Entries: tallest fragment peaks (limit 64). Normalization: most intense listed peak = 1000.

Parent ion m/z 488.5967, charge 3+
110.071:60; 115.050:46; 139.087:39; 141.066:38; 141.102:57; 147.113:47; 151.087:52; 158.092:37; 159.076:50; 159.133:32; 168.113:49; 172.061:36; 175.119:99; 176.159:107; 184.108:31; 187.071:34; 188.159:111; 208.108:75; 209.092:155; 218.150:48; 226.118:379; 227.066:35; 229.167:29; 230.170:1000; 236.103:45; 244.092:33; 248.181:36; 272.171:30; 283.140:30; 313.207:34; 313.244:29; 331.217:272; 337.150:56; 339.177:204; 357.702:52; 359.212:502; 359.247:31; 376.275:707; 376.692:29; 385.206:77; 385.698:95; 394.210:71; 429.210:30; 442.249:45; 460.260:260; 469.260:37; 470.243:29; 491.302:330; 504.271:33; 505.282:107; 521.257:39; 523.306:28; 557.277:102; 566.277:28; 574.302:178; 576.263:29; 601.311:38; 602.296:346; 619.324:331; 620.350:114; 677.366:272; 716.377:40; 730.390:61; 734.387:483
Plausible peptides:
* EENK(tmt)GGEDK(tmt) [firm]
Elemental formula: C55[13C]8H104N14[15N]2O23
Explained intensity: 42%
Backbone bonds with an ion: 5 of 8
Organism: Homo sapiens
Observed mass: 1462.768 Da
Explained peaks: 376.275 y_1+ | 491.302 y_2+ | 620.350 y_3+ | 677.366 y_4+ | 734.387 y_5+ | 730.390 b_4+ | 394.210 b_5++ | 359.247 y_1-NH3+ | 716.377 y_5-H2O+ | 385.206 b_5-H2O++ | 385.698 b_5-NH3++ | 244.092 int. GGE | 230.170 whole tag

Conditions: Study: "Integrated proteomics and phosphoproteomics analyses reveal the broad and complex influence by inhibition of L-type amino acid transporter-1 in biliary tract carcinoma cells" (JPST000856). The sample comes from Homo sapiens. Experimental condition: strain: KKU-100; material: biliary tract cancer cells; extract: whole proteome. Proteins were cut into peptides with trypsin. Instrument for these spectra: Q Exactive.